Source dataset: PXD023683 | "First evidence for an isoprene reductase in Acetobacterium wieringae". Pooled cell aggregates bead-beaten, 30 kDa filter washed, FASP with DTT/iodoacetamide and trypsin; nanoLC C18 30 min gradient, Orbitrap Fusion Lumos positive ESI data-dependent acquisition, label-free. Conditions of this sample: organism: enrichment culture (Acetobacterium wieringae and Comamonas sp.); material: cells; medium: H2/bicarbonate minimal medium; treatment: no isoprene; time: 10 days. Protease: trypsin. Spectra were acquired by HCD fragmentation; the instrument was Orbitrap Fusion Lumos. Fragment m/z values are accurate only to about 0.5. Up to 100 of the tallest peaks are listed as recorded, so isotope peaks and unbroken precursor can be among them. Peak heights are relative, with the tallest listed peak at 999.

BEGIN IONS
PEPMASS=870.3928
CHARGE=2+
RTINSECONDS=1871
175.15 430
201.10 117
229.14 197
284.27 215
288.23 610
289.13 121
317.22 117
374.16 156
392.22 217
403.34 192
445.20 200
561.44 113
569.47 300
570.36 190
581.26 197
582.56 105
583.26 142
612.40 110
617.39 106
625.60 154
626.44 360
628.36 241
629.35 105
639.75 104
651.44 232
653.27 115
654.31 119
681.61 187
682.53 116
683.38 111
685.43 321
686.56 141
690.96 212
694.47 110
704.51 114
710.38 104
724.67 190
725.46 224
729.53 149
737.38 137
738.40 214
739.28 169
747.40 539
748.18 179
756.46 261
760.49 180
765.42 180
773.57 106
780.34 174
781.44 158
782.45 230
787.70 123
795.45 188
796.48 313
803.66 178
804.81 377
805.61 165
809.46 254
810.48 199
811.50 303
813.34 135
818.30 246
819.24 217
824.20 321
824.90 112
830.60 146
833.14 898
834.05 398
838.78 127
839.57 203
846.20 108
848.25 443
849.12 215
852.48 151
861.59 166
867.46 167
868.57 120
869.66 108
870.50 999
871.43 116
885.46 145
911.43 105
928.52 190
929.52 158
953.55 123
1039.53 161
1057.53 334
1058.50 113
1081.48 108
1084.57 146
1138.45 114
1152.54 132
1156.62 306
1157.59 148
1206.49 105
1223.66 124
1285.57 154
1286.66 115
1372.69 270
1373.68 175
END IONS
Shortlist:
* GYFSEVEDTEEAVHK (confident)
Precursor error: +1.4 ppm; Explained intensity: 12%; Backbone bonds with an ion: 9 of 14; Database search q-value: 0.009; Stretches of unproven order: G1-Y2, T9-E10, E11-V13, H14-K15
Fragment annotation: 1057.53 = y9 | 1156.62 = y10 | 1372.69 = y12 | 284.27 = y2 | 928.52 = y8 | 760.49 = y13++ | 1373.68 = y12 isotope | 861.59 = parent-H2O++ | 1039.53 = y9-H2O | 1285.57 = y11 | 583.26 = y5 | 813.34 = y7 | 1058.50 = y9 isotope